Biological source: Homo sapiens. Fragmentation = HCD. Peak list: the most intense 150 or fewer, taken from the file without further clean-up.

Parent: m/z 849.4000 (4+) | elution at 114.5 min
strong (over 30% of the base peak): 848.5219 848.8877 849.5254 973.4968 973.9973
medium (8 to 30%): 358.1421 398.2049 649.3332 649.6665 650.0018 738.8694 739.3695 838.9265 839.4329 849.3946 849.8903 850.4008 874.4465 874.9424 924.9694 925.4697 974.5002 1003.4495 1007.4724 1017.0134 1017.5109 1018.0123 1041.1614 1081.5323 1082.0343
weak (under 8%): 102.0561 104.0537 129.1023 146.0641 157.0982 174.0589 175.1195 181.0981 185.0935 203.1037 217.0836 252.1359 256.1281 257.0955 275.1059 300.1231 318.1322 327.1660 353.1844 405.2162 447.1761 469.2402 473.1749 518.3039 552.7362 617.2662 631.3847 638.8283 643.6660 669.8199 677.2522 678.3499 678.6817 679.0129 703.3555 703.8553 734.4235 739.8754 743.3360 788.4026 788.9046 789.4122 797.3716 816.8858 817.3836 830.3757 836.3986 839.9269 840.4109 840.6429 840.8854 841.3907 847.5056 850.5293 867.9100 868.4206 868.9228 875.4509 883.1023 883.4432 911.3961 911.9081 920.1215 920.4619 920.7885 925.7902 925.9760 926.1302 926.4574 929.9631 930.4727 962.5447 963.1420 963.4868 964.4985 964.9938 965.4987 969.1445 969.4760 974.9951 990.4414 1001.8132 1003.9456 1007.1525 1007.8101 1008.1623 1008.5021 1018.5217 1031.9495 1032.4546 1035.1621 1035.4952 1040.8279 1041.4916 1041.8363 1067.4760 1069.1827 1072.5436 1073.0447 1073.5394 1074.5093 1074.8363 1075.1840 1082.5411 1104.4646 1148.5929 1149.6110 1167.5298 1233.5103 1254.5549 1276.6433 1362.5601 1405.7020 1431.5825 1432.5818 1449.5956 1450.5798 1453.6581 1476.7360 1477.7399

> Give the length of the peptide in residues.
Length: 31 residues.

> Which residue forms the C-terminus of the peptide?
Arginine (R)

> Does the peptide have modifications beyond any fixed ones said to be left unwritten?
Yes. Modification list: acetylation on the N-terminus.

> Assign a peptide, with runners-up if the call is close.
[Acetyl]-MTTDEGAKNNEESPTATVAEQGEDITSKKDR, probability 90%

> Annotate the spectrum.
y1 175.1195 | y6 734.4235 | y7 847.5056 | y8 962.5447 | y10 1148.5929 | y11 1276.6433 | y11^2+ 638.8283 | y12 1405.7020 | y12^2+ 703.3555 | y12^3+ 469.2402 | y13 1476.7360 | y13^2+ 738.8694 | y14^2+ 788.4026 | y15^2+ 838.9265 | y16^2+ 874.4465 | y17^2+ 924.9694 | y18^2+ 973.4968 | y18^3+ 649.3332 | y19^2+ 1017.0134 | y19^3+ 678.3499 | y20^2+ 1081.5323 | y23^3+ 840.4109 | y24^3+ 883.1023 | y26^3+ 925.7902 | y28^3+ 1007.1525 | y29^3+ 1040.8279 | y30^3+ 1074.5093 | b1 174.0589 | b2 275.1059 | b6 677.2522 | b9 990.4414 | b10 1104.4646 | b10^2+ 552.7362 | b11 1233.5103 | b11^2+ 617.2662 | b12 1362.5601 | b13 1449.5956 | y18-18^2+ 964.4985 | y19-17^2+ 1008.5021 | y20-18^2+ 1072.5436 | b2-18 257.0955 | b3-18 358.1421 | b4-18 473.1749 | b13-18 1431.5825 | b13-17 1432.5818 | a1 146.0641 | precursor^4+ 849.3946 | int SP-28 157.0982 | int SP 185.0935 | int TT 203.1037 | int TD 217.0836 | int TTD 318.1322 | int TTDE 447.1761 | imm(E) 102.0561 | imm(M) 104.0537 | y18^3+ isotope 649.6665 | y18^3+ 2nd isotope 650.0018 | y19^3+ isotope 678.6817 | y19^3+ 2nd isotope 679.0129 | y12^2+ isotope 703.8553 | y13^2+ isotope 739.3695 | y13^2+ 2nd isotope 739.8754 | y14^2+ isotope 788.9046 | y14^2+ 2nd isotope 789.4122 | y15^2+ isotope 839.4329 | y15^2+ 2nd isotope 839.9269 | y16^2+ isotope 874.9424 | y16^2+ 2nd isotope 875.4509 | y24^3+ isotope 883.4432 | y17^2+ isotope 925.4697 | y17^2+ 2nd isotope 925.9760 | y26^3+ isotope 926.1302 | y26^3+ 2nd isotope 926.4574 | y18-18^2+ isotope 964.9938 | y18-18^2+ 2nd isotope 965.4987 | y18^2+ isotope 973.9973 | y18^2+ 2nd isotope 974.5002 | y18^2+ 3rd isotope 974.9951 | y19^2+ isotope 1017.5109 | y19^2+ 2nd isotope 1018.0123 | y19^2+ 3rd isotope 1018.5217 | y29^3+ isotope 1041.1614 | y29^3+ 2nd isotope 1041.4916 | y20-18^2+ isotope 1073.0447 | y20-18^2+ 2nd isotope 1073.5394 | y30^3+ isotope 1074.8363 | y20^2+ isotope 1082.0343 | y20^2+ 2nd isotope 1082.5411 | y13 isotope 1477.7399

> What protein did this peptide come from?
Peptidyl-prolyl cis-trans isomerase FKBP5 (FKBP5, Q13451), residues 1 to 31.

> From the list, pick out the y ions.
y1, y6, y7, y8, y10, y11, y12, y13, y14, y15, y16, y17, y18, y19, y20, y23, y24, y26, y28, y29 and y30.

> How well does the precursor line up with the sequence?
That is an error of +6.8 ppm, since the calculated m/z is 849.3942.